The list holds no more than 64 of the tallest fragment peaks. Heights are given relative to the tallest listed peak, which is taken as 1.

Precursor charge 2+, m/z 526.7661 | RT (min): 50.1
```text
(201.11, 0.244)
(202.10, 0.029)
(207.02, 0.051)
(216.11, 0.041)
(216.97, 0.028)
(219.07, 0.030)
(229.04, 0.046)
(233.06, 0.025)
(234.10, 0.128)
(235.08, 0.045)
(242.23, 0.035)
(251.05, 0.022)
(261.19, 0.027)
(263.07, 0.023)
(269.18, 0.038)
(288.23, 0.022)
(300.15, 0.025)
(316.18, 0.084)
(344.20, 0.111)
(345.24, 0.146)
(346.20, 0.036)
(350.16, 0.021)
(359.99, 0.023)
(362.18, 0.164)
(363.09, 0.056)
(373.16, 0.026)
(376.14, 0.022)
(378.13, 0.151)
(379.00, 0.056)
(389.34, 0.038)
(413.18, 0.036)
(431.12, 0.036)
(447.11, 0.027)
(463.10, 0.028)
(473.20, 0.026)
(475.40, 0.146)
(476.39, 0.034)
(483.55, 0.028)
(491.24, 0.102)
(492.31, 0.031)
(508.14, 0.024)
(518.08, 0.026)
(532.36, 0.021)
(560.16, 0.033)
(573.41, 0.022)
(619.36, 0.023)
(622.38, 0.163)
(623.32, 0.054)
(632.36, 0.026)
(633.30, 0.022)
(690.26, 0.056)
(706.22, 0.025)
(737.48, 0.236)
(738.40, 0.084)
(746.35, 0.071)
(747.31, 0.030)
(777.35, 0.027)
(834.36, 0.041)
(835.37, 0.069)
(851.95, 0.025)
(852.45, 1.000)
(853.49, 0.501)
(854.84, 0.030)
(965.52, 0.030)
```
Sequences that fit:
* SLDDFIQSK | 0.99
Elemental formula: C46H73N11O17
Error: -0.9 ppm
Intensity explained: 69%
Backbone bonds with an ion: 7 of 8
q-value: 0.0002
Measured neutral mass: 1051.518 Da
Peptide ends: one end was not made by the enzyme
Stretches of unproven order: S8-K9
Fragment annotation: [(201.11, "b2"), (234.10, "y2"), (288.23, "a3"), (316.18, "b3"), (344.20, "y3-H2O"), (345.24, "y3-NH3"), (362.18, "y3"), (363.09, "y3 iso1"), (413.18, "b4-H2O"), (431.12, "b4"), (475.40, "y4"), (476.39, "y4 iso1"), (622.38, "y5"), (623.32, "y5 iso1"), (737.48, "y6"), (738.40, "y6 iso1"), (834.36, "y7-H2O"), (835.37, "y7-NH3"), (852.45, "y7"), (853.49, "y7 iso1"), (965.52, "y8")]

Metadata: In terms of species, the sample is from Arabidopsis thaliana. The sample: genotype: DCS6 overexpression (YFP tag); treatment: immunoprecipitation bait DCS6 (YFP tag). The protease used was trypsin. Note that the data were acquired on Orbitrap Fusion with HCD fragmentation. The fragment scans are low resolution (about ±0.5 m/z).